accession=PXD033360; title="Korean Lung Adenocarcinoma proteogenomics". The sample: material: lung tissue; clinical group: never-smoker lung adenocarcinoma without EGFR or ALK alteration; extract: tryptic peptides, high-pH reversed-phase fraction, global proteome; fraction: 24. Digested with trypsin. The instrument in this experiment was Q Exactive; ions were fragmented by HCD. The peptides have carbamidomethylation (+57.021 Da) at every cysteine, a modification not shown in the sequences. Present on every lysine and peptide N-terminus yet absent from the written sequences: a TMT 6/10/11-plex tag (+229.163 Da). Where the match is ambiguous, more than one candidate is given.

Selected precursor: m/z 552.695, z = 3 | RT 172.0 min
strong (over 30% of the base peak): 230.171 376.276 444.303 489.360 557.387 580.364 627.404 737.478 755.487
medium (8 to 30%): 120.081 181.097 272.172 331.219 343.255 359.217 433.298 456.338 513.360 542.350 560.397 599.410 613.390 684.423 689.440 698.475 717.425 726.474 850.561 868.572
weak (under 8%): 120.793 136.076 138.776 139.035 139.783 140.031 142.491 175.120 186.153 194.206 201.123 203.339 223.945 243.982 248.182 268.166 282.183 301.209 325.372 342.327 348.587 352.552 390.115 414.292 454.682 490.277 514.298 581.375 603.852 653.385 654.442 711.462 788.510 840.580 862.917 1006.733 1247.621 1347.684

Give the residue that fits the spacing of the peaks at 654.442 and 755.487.
For a gap of 101.045, the match is threonine (T), with residue mass 101.048.

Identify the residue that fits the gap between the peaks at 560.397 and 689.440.
The gap comes to 129.043. The residue that fits is glutamate (E), residue mass 129.043.

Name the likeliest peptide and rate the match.
TIIPTLVEAIK
Posterior probability: 99%

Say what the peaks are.
557.387 -> b(3) | 376.276 -> y(1) | 737.478 -> b(5)-H2O | 489.360 -> y(2) | 755.487 -> b(5) | 230.171 -> intact tag | 444.303 -> b(2) | 689.440 -> y(4) | 868.572 -> b(6) | 560.397 -> y(3) | 850.561 -> b(6)-H2O | 331.219 -> b(1) | 788.510 -> y(5) | 840.580 -> a(6) | 654.442 -> b(4)

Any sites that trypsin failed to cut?
No missed sites.